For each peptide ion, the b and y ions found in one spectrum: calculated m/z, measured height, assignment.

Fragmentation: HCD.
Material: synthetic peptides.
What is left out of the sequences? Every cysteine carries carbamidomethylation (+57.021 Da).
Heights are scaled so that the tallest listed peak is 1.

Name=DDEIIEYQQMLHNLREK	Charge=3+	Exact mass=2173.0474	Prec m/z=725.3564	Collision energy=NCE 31
Mass	relative abundance	assignment
147.113	0.030	y1+
231.061	0.360	b2+
360.104	0.760	b3+
432.257	0.040	y3+
473.188	0.190	b4+
545.341	0.040	y4+
584.816	0.030	y9++
586.272	0.020	b5+
648.846	0.070	y10++
659.383	0.120	y5+
730.377	0.330	y11++
794.899	0.550	y12++
796.442	0.180	y6+
851.441	1.000	y13++
907.983	0.270	y14++
909.526	0.120	y7+
972.504	0.080	y15++
1040.567	0.090	y8+
1168.625	0.080	y9+
1296.684	0.020	y10+

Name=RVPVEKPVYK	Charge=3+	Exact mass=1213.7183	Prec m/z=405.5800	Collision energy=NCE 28
Mass	relative abundance	assignment
147.113	0.220	y1+
177.118	0.080	b3++
253.652	0.270	y4++
256.177	0.630	b2+
310.176	0.450	y2+
317.700	0.060	y5++
353.230	0.030	b3+
355.221	0.010	b6++
382.221	0.010	y6++
403.748	0.090	b7++
409.245	0.110	y3+
452.298	0.600	b4+
453.282	0.260	b8++
480.282	0.030	y8++
506.297	1.000	y4+
534.814	0.100	b9++
581.341	0.940	b5+
634.392	0.170	y5+
709.436	0.310	b6+
763.435	0.200	y6+
862.503	0.020	y7+
959.556	0.010	y8+

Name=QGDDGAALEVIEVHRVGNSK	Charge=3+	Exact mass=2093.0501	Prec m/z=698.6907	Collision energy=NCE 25
Mass	relative abundance	assignment
147.113	0.026	y1+
186.087	0.051	b2+
301.114	0.051	b3+
399.222	0.026	y7++
416.141	0.051	b4+
504.278	0.026	y5+
513.278	0.051	y9++
569.820	0.103	y10++
619.354	0.154	y11++
683.875	0.487	y12++
740.418	0.692	y13++
775.936	1.000	y14++
797.438	0.051	y7+
811.455	0.308	y15++
839.965	0.539	y16++
896.506	0.026	y8+
897.479	0.179	y17++
954.992	0.179	y18++
983.503	0.154	y19++
1025.549	0.026	y9+

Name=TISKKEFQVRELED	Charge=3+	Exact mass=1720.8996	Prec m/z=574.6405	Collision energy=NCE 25
Mass	relative abundance	assignment
134.045	0.158	y1+
215.139	0.145	b2+
263.087	0.026	y2+
481.769	0.013	b8++
609.354	0.026	b10++
646.828	0.039	y10++
661.315	0.039	y5+
673.875	0.026	b11++
710.875	0.039	y11++
730.417	0.132	b12++
754.391	1.000	y12++
760.384	0.039	y6+
794.938	0.303	b13++
810.933	0.026	y13++
888.442	0.013	y7+
1035.510	0.013	y8+

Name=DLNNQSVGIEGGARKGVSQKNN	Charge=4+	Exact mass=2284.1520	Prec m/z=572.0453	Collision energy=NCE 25
Mass	relative abundance	assignment
133.061	0.158	y1+
229.118	0.263	b2+
343.161	0.079	b3+
448.904	0.053	y13+++
457.204	0.026	b4+
486.599	0.053	y14+++
505.606	0.237	y15+++
538.629	0.105	y16+++
565.964	0.316	b17+++
567.639	0.368	y17+++
585.263	0.053	b5+
608.331	0.263	y12++
610.326	0.211	y18+++
648.340	0.342	y19+++
672.853	0.316	y13++
680.359	0.053	b20+++
686.354	1.000	y20+++
757.905	0.342	y15++
807.440	0.105	y16++
850.956	0.158	y17++
914.985	0.079	y18++

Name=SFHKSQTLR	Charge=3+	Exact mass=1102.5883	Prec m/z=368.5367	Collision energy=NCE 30
Mass	relative abundance	assignment
175.119	0.609	y1+
235.108	0.058	b2+
288.203	0.203	y2+
366.722	0.145	y6++
372.167	0.043	b3+
389.251	0.319	y3+
435.251	0.942	y7++
508.785	0.014	y8++
517.309	0.130	y4+
604.341	1.000	y5+
732.436	0.609	y6+

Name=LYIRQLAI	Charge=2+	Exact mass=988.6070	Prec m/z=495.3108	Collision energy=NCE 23
Mass	relative abundance	assignment
132.102	0.990	y1+
203.139	0.410	y2+
277.155	0.400	b2+
394.245	0.340	b6++
429.763	0.330	b7++
438.769	0.160	y7++
600.383	0.240	y5+
674.398	0.190	b5+
713.467	1.000	y6+
787.482	0.800	b6+
858.520	0.920	b7+

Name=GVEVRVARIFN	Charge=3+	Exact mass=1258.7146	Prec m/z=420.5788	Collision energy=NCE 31
Mass	relative abundance	assignment
133.061	0.060	y1+
157.097	0.120	b2+
280.129	0.030	y2+
356.211	0.050	b7++
438.264	0.030	y7++
487.798	0.340	y8++
549.314	0.020	y4+
552.320	1.000	y9++
601.854	0.020	y10++
620.352	0.040	y5+
640.378	0.020	b6+
719.420	0.040	y6+

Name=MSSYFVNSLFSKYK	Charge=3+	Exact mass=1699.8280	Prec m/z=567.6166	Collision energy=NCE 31
Mass	relative abundance	assignment
147.113	0.190	y1+
219.080	0.510	b2+
306.112	0.060	b3+
310.176	0.350	y2+
336.689	0.090	y5++
436.747	0.040	y7++
438.271	0.170	y3+
469.175	0.040	b4+
493.769	0.160	y8++
525.303	0.500	y4+
543.303	0.260	y9++
616.244	0.100	b5+
616.837	0.720	y10++
672.372	1.000	y5+
698.369	0.400	y11++
715.312	0.050	b6+
741.885	0.600	y12++
785.401	0.940	y13++
829.355	0.030	b7+
872.488	0.420	y7+
916.387	0.030	b8+
986.531	0.980	y8+
1085.599	0.540	y9+
1232.667	0.290	y10+
1395.731	0.040	y11+

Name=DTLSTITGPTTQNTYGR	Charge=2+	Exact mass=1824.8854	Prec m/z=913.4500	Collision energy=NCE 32
Mass	relative abundance	assignment
175.119	0.020	y1+
217.082	0.090	b2+
232.140	0.070	y2+
330.166	0.150	b3+
395.204	0.060	y3+
417.198	0.060	b4+
496.251	0.040	y4+
518.246	0.040	b5+
519.254	0.040	y9++
547.765	0.020	y10++
598.289	0.020	y11++
610.294	0.060	y5+
631.330	0.020	b6+
732.377	0.040	b7+
738.353	0.060	y6+
839.401	0.050	y7+
940.448	0.020	y8+
1037.501	0.510	y9+
1094.522	0.760	y10+
1195.570	1.000	y11+
1308.654	0.170	y12+
1409.702	0.090	y13+
1496.734	0.050	y14+

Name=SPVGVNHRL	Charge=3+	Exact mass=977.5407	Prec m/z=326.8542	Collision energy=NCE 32
Mass	relative abundance	assignment
132.102	0.030	y1+
185.092	0.100	b2+
213.135	0.130	y3++
270.156	0.180	y4++
288.203	0.300	y2+
319.690	0.100	y5++
341.182	0.050	b4+
348.201	0.450	y6++
397.735	0.160	y7++
425.262	0.530	y3+
539.305	0.960	y4+
638.373	0.150	y5+
695.395	1.000	y6+
794.463	0.180	y7+